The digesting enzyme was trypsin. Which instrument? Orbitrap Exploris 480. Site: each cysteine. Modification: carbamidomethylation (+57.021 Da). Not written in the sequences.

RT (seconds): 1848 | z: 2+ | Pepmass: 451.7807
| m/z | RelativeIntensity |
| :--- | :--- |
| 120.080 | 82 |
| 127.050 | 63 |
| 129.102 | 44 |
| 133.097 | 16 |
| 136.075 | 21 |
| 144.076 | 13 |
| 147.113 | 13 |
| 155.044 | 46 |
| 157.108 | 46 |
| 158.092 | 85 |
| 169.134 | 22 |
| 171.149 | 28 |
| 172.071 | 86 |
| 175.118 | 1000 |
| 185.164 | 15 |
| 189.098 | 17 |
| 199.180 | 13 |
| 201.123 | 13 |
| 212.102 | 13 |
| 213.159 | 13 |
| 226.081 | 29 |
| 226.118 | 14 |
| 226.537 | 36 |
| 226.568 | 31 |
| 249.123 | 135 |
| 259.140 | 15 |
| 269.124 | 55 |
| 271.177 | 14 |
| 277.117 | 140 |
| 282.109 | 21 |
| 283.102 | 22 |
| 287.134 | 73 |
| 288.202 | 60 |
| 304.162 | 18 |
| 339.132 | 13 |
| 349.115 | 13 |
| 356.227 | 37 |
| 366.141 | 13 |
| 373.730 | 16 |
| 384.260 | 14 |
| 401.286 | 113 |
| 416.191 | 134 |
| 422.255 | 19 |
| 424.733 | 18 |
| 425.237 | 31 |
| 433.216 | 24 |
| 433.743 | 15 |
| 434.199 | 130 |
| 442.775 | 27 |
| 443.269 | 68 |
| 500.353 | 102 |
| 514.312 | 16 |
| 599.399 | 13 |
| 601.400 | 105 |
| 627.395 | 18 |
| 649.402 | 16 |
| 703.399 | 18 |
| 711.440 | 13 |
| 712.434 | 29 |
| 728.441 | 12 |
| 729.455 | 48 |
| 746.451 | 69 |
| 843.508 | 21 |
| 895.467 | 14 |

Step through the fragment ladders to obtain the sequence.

The precursor ion at m/z 451.7807 carries charge 2+, so its neutral mass is 901.547 Da.

y series (read from the C-terminus; start 19.018, water plus a proton):
y1 175.118: +156.100 = R
y(n) 649.402: +474.284 = an unassigned stretch
y(n) 746.451: +97.049 = P
From the last y ion to the intact peptide (MH+): 156.10 = R

b series, read from the N-terminus, starting from a proton (1.007):
b(n) 514.312: +513.305 = an unassigned stretch
b(n) 627.395: +113.083 = L/I
b(n) 728.441: +101.046 = T
From: last b ion; to: whole peptide (MH+ - H2O); difference: 156.10 = R

b 514.312 plus y 649.402 differs from the neutral mass plus two protons by 260.15 = possibly F + L/I (order not shown)

So far the sequence reads RP<gap 260.15>LTR, with masses in place of the unread parts. Leu and Ile weigh the same, so both are written L.

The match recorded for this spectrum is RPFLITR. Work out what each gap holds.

FL accounts for the 260.15 gap (calc. 260.152).
Whole peptide: calculated 901.550 Da, measured 901.547.

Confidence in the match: 0.98
Ion assignments:
imm. F: 120.080
y1-H2O: 157.108
y1-NH3: 158.092
y1: 175.118
y2-NH3: 259.140
y6++: 373.730
p-H2O++: 442.775
p-NH3++: 443.269
b4: 514.312
a5: 599.399
b5: 627.395
y5: 649.402
b6: 728.441
y6: 746.451